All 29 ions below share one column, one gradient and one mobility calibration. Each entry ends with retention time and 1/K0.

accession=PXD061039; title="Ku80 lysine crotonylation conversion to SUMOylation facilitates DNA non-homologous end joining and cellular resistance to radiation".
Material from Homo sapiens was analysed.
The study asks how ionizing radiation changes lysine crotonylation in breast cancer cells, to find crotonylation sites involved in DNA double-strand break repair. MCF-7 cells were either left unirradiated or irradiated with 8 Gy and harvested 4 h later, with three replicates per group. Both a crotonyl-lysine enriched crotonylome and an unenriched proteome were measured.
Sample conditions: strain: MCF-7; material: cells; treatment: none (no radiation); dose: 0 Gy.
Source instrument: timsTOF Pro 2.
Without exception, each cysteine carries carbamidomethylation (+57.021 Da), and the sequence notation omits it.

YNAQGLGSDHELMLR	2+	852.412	29.5	1.122
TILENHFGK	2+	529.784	12.8	0.882
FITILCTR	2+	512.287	41.0	0.859
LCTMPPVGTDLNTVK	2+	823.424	41.5	1.076
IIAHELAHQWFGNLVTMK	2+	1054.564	56.4	1.253
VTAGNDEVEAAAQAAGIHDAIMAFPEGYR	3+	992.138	67.6	1.106
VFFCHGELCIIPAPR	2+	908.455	55.1	1.163
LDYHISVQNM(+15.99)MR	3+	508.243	28.9	0.779
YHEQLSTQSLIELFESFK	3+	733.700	82.8	0.964
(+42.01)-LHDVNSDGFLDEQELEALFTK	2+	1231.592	75.6	1.295
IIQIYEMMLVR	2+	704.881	76.9	1.024
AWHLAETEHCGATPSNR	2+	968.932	9.7	1.111
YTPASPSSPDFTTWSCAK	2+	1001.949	41.5	1.162
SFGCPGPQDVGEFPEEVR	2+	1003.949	47.4	1.169
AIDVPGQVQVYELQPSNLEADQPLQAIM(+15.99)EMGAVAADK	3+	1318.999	87.4	1.190
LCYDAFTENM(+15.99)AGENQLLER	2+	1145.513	50.8	1.251
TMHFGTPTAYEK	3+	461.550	16.5	0.773
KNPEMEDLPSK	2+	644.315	8.8	0.936
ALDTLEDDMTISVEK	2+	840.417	53.2	1.102
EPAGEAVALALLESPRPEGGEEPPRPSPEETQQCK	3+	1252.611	54.6	1.256
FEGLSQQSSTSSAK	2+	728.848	9.8	0.987
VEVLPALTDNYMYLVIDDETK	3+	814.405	83.3	0.956
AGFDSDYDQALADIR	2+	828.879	52.9	1.065
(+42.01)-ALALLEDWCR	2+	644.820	87.8	0.969
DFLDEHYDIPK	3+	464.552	41.7	0.796
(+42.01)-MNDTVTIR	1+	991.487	32.3	1.309
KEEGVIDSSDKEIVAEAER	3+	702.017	24.0	0.887
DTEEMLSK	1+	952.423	9.8	1.135
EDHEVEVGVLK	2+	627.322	17.6	0.961